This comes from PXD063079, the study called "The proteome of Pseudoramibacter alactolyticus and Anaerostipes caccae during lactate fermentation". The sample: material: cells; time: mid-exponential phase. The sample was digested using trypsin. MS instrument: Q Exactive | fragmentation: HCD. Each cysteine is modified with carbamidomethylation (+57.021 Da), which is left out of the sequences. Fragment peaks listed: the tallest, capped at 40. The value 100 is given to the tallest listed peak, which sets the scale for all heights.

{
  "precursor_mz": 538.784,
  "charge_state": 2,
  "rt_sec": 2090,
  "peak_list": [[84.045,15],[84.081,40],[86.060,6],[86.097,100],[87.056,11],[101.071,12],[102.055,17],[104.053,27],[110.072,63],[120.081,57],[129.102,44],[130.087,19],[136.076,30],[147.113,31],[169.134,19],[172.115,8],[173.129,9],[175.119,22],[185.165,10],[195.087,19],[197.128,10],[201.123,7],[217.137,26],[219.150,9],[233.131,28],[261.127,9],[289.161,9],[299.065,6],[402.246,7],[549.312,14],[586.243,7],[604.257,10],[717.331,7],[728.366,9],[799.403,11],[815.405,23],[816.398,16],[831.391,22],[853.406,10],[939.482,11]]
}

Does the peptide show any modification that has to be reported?
None.

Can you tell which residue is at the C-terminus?
Lysine, i.e. K.

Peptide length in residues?
The peptide has 9 residues.

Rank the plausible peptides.
1. HGFFDLNVK, 90%

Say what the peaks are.
84.081 is imm K-17; 86.097 is imm L/I; 87.056 is imm N; 110.072 is imm H; 120.081 is imm F; 129.102 is y1-18; 130.087 is y1-17; 147.113 is y1; 195.087 is b2; 586.243 is b5-18; 604.257 is b5; 717.331 is b6; 831.391 is b7; 939.482 is y8

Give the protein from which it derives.
Imidazoleglycerol-phosphate dehydratase (hisB, B0MDQ4, Anaerostipes caccae), residues 47 to 55.

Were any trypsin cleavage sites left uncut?
Missed cleavages: none.

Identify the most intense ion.
Assignment for m/z 86.097: imm L/I, i.e. the immonium ion of leucine or isoleucine.

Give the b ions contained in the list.
b2, b5, b6 and b7.